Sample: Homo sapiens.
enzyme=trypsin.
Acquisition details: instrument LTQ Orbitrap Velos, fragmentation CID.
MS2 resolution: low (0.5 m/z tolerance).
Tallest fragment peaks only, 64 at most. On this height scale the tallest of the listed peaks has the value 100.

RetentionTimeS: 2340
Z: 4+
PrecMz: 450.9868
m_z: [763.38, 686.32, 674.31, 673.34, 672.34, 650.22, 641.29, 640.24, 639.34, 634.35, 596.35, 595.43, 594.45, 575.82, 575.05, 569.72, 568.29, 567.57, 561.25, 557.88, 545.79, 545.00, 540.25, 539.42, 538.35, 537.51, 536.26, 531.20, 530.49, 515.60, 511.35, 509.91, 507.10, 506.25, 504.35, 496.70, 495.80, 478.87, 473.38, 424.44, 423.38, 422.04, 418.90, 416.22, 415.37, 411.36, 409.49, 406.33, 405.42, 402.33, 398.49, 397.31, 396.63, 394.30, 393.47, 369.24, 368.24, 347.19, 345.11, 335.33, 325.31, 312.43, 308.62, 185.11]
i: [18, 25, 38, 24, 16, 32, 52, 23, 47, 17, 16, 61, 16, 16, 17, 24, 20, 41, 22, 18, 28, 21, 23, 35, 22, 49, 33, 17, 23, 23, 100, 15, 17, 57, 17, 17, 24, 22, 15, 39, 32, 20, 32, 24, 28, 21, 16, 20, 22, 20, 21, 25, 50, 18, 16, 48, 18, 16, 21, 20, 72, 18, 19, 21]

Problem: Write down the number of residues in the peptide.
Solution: 15 residues.

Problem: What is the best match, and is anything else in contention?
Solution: QQR(+10)EDITQSAQHALR(+10) - secure, 99%

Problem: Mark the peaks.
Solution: 185.11 y1, 369.24 y3, 396.63 y7++, 423.38 b3, 506.25 y4, 507.10 y4 13C, 511.35 y9++, 567.57 y10++, 634.35 y5, 763.38 b6-NH3

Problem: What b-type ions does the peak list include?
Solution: b3.

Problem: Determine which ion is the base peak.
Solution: That's y9++ at m/z 511.35, in other words the last 9 residues (TQSAQHALR), charge 2+.

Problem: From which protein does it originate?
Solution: Interleukin enhancer-binding factor 3 (ILF3, Q12906), residues 309 to 323.